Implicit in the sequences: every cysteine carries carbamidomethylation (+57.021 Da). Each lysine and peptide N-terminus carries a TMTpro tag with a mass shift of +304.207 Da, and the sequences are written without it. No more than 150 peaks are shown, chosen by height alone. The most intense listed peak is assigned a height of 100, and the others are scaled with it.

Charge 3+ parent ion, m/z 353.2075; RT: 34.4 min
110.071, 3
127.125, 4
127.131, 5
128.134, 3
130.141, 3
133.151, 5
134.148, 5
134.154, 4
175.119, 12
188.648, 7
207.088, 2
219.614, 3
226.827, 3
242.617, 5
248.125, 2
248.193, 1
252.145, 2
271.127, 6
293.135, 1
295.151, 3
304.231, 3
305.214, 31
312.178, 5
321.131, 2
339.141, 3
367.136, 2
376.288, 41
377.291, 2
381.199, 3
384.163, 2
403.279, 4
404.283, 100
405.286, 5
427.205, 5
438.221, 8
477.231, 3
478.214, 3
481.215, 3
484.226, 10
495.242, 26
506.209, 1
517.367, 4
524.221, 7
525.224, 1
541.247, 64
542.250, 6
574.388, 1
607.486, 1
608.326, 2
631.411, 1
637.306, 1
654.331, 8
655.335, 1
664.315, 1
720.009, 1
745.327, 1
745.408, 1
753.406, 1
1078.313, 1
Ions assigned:
110.071 immonium H
127.125 tag reporter
127.131 tag reporter
128.134 tag reporter
130.141 tag reporter
133.151 tag reporter
134.148 tag reporter
134.154 tag reporter
175.119 y1
242.617 y4²⁺
271.127 y5²⁺
295.151 y2-NH3
305.214 cleaved tag
312.178 y2
367.136 int GGS(fo)H
376.288 a1
377.291 a1 M+1
404.283 b1
405.286 b1 M+1
427.205 y3
484.226 y4
517.367 b2
524.221 y5-NH3
525.224 y5-NH3 M+1
541.247 y5
542.250 y5 M+1
574.388 b3
631.411 b4
637.306 y6-NH3
654.331 y6
655.335 y6 M+1
Call: VLGGS(fo)HR (90%)
Modifications: formylation on S5; Molecular formula: C39[13C]7H77N13[15N]2O13; Cleavages seen: 6 of 6; Measured neutral mass: 1056.601 Da; Order taken from the database: none

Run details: Enzyme used for proteolysis: trypsin. Instrument for these spectra: Orbitrap Fusion Lumos.